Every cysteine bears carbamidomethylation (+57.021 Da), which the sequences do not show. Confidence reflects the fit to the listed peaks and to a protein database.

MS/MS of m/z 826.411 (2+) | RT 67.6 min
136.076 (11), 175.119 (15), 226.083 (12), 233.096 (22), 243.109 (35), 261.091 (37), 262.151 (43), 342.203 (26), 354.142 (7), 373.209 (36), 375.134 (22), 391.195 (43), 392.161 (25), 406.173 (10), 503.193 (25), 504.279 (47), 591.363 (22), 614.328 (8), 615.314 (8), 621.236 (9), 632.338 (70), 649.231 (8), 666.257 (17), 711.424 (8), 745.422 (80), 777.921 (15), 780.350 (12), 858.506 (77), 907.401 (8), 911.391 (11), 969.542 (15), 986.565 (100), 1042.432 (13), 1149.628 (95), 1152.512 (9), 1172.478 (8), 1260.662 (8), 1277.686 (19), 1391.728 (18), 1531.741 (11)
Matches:
#1 MENQYQLLQIESR	0.99
Chemical formula: C70H114N20O24S
Calculated monoisotopic mass: 1650.8036 Da
Matched intensity: 79%
Source protein: IKBKB interacting protein (Ikbip, G3I2N0)
Location: 69-81
Species: Cricetulus griseus
Neutral mass: 1650.807 Da
Residues whose order the peaks leave open: M1-E2
Fragment annotation: 136.076 immonium Y | 175.119 y1 | 233.096 a2 | 243.109 internal NQ | 261.091 b2 | 262.151 y2 | 375.134 b3 | 391.195 y3 | 406.173 internal NQY | 503.193 b4 | 504.279 y4 | 614.328 y5-H2O | 615.314 y5-NH3 | 632.338 y5 | 649.231 b5-NH3 | 666.257 b5 | 745.422 y6 | 858.506 y7 | 907.401 b7 | 969.542 y8-NH3 | 986.565 y8 | 1149.628 y9 | 1260.662 y10-NH3 | 1277.686 y10 | 1391.728 y11

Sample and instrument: Biological source: Cricetulus griseus. Recorded for this sample: strain: CHO-K1GS (non-antibody producing); material: cell pellet; medium: CD FortiCHO with 4 mM L-glutamine; treatment: cycloheximide before harvest; dose: 100 µg/ml for 5 min; time: 96 h (exponential phase). Enzyme used for proteolysis: trypsin. How were the spectra acquired? On Orbitrap Eclipse, using HCD.